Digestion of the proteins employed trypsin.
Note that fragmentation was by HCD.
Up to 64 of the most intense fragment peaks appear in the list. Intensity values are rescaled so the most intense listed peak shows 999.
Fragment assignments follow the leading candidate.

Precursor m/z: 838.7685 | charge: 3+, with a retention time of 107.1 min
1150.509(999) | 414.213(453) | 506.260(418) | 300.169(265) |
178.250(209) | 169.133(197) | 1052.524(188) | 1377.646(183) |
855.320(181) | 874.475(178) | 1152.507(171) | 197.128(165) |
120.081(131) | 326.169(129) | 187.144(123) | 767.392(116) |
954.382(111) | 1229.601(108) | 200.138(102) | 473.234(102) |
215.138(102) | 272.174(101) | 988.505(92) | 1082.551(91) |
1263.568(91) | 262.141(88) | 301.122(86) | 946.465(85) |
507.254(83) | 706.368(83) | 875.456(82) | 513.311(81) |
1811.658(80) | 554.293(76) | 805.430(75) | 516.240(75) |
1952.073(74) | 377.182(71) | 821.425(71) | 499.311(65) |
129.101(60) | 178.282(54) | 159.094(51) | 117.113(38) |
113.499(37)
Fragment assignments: y4 at 506.260; y18^2 at 1052.524; y8 at 874.475; b2-18 at 197.128; imm(F) at 120.081; internal PVE at 326.169; a2 at 187.144; y20^3 at 767.392; b2 at 215.138; y10 at 1082.551; y2 at 262.141; y6 at 706.368; y1-18 at 129.101
Best hit: ITPVEFEEQLVFHAPASIPFDK
Est. probability: 90%
Other contenders: -
Mods: none | Elemental formula: C119H176N26O34 | Mass error: -0.2 ppm | Cleavages seen: 7 of 21 | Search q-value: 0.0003 | Observed mass: 2513.284 Da | Residues whose order the peaks leave open: I1-T2, P3-V4, E5-F12, H13-A14, P15-A16, S17-I18, P19-F20, D21-K22